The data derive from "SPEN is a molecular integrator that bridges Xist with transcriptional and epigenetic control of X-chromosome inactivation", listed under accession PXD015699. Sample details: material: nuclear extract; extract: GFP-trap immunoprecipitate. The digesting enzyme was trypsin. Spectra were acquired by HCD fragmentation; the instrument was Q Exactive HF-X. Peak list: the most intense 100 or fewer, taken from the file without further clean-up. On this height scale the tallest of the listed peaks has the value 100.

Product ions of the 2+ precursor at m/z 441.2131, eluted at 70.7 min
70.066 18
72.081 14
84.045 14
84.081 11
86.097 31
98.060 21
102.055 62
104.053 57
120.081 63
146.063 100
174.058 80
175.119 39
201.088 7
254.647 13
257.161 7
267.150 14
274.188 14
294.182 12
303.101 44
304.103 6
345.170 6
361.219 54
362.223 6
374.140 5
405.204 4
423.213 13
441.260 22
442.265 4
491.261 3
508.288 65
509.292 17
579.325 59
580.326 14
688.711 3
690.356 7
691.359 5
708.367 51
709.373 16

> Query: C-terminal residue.
Arginine, R.

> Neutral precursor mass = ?
880.412 Da = 2 × (m/z − 1.00728).

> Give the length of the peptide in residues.
Number of residues: 7.

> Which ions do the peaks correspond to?
72.08 [immonium V], 84.05 [immonium E-H2O], 102.06 [immonium E], 104.05 [immonium M], 120.08 [immonium F], 146.06 [a1], 174.06 [b1], 175.12 [y1], 201.09 [internal EA], 254.65 [y4^2+], 257.16 [y2-NH3], 274.19 [y2], 303.10 [b2], 304.10 [b2 isotope], 361.22 [y3], 362.22 [y3 isotope], 374.14 [b3], 491.26 [y4-NH3], 508.29 [y4], 509.29 [y4 isotope], 579.33 [y5], 580.33 [y5 isotope], 690.36 [y6-H2O], 691.36 [y6-H2O isotope], 708.37 [y6], 709.37 [y6 isotope]

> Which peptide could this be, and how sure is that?
[+42.0106]-MEAFSVR, probability 0.99

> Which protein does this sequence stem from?
CWF19-like protein 2 (Cwf19l2, Q8BG79), residues 1 to 7.